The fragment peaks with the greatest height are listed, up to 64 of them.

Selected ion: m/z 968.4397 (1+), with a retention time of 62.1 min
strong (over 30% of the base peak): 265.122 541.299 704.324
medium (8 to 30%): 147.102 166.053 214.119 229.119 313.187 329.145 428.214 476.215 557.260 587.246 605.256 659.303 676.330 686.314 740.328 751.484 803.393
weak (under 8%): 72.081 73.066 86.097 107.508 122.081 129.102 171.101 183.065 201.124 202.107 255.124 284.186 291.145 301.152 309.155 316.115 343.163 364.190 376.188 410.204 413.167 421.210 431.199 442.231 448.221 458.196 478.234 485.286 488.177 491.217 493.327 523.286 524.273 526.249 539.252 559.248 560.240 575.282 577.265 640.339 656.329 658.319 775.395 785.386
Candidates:
- VEFDGGVVM[Oxidation] 0.99
Elemental formula: C42H65N9O15S | Precursor mass error: +0.4 ppm | Intensity explained: 45% | Taxon: Homo sapiens
Labelled peaks: 72.081: immonium V, 166.053: y1, 201.124: a2, 214.119: internal-GGV, 229.119: b2, 265.122: y2, 313.187: internal-GGVV, 329.145: internal-DGGV, 364.190: y3, 376.188: b3, 421.210: y4, 478.234: y5, 491.217: b4, 577.265: a6, 587.246: b6-H2O, 605.256: b6, 676.330: a7, 686.314: b7-H2O, 704.324: b7, 740.328: y7, 775.395: a8, 785.386: b8-H2O, 803.393: b8

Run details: Sampled organism(s): Homo sapiens. Experimental condition: strain: HMy2.C1R transfected with HLA-B*40:02; material: B lymphoblastoid cells; extract: HLA class I-bound peptides (W6/32 immunoaffinity, acid elution). Take into account that no protease digestion was applied to these peptides. Instrument: Q Exactive; fragmentation: HCD.